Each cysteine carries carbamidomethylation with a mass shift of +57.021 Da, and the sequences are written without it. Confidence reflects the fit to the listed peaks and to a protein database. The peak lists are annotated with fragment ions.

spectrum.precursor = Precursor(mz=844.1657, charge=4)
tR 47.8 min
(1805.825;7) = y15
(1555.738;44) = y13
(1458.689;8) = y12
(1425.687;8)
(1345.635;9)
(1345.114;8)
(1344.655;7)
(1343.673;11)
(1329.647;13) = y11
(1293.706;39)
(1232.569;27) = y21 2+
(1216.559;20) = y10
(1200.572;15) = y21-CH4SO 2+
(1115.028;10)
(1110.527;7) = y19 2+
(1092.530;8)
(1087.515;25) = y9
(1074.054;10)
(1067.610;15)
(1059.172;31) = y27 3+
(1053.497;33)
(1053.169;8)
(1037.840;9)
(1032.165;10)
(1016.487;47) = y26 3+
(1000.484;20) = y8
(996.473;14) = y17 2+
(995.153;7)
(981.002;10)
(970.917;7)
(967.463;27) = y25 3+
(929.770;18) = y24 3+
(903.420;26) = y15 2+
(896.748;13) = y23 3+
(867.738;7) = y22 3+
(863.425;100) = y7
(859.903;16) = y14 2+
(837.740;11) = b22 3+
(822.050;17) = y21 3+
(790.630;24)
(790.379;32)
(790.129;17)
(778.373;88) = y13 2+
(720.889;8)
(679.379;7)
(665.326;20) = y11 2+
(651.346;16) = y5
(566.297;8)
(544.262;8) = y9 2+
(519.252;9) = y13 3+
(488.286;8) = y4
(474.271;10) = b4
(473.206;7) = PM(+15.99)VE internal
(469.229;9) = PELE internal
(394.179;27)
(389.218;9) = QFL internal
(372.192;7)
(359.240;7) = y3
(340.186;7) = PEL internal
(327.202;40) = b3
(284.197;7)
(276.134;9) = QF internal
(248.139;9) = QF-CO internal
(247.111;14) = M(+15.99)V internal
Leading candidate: VVQFLVSHPM(+15.99)VESVSYPELESHPDYELAR (confidence 99%)
Calculated mass: 3372.6336 Da
Share of listed intensity explained: 69%
Bond coverage: 21 of 28
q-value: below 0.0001
Protein match: O-Acetylhomoserine sulfhydrylase (metY1, Q0KC18)
Protein positions: 303-331
Protein's organism: Cupriavidus necator
Measured neutral mass: 3372.634 Da

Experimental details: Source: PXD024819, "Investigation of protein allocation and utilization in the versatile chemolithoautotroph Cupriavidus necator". Taxonomy: Cupriavidus necator H16. Recorded for this sample: strain: H16 (DSM 428); genome: GCA_000009285.2; material: whole cells; setting: chemostat steady state; medium: minimal medium, ammonium limitation (fructose carbon source); dilution rate: 0.20 per hour. Proteolytic enzyme: trypsin. Setup: Q Exactive HF, HCD.